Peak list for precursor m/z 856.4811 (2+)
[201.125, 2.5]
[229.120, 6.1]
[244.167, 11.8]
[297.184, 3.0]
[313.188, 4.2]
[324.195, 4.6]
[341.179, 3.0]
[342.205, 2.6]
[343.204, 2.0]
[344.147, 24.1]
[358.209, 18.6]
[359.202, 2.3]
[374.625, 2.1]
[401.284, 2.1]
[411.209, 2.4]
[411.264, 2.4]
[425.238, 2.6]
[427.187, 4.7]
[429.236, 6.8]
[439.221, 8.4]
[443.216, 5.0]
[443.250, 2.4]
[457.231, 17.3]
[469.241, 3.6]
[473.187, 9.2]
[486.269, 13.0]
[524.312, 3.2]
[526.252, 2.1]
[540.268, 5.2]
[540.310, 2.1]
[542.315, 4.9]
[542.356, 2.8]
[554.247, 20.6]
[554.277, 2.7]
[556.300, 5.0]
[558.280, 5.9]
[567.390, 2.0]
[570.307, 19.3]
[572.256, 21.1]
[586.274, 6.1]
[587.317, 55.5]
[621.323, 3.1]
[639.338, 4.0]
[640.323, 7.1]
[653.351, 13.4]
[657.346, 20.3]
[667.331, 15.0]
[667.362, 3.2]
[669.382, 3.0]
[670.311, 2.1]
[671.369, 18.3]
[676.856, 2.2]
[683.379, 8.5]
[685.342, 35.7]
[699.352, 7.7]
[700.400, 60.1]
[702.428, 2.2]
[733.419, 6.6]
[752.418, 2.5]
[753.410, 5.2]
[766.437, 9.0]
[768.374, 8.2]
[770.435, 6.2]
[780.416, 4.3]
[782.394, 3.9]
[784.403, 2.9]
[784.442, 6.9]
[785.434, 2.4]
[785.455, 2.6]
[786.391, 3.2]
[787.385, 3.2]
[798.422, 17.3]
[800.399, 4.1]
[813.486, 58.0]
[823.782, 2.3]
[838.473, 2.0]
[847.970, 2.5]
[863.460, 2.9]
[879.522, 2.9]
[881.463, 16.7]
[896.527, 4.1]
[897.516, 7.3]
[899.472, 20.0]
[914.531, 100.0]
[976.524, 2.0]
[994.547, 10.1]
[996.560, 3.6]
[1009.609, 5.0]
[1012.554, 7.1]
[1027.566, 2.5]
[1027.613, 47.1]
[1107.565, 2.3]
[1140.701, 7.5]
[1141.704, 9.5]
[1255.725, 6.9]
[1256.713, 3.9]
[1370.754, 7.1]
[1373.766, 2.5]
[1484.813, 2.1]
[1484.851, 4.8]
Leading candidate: EVLDDLLTLLTQNPK
P(correct): 0.45
Alternative assignments: EVLDDLLTILTQNPK 0.45; EVLDDLITILTQNPK 0.10
Precursor neutral mass: 1710.948 Da
Ion assignments (top candidate):
914.531	y8
700.400	y6
813.486	y7
587.317	y5
1027.613	y9
685.342	b6
344.147	internal-LDD
572.256	b5
554.247	b5-18
657.346	a6
899.472	b8
358.209	y3
798.422	b7
457.231	b4
881.463	b8-18
667.331	b6-18
486.269	y4
244.167	y2
994.547	b9-18
1141.704	y10+i
683.379	y6-17
439.221	b4-18
1140.701	y10
897.516	y8-17
1012.554	b9
1370.754	y12
1255.725	y11
429.236	a4
733.419	y13-18^2
770.435	a7
229.120	b2
1009.609	y9-18
443.216	internal-VLDD
324.195	b3-18
780.416	b7-18
896.527	y8-18
469.241	y4-17
341.179	y3-17
342.205	b3
201.125	a2
847.970	precursor-17^2
443.250	internal-DLLT

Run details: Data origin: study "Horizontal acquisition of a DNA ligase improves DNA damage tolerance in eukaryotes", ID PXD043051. The sample was sourced from Adineta vaga. Conditions of this sample: material: whole animal soluble protein extract. Proteolytic enzyme: trypsin. Data were collected on timsTOF Pro.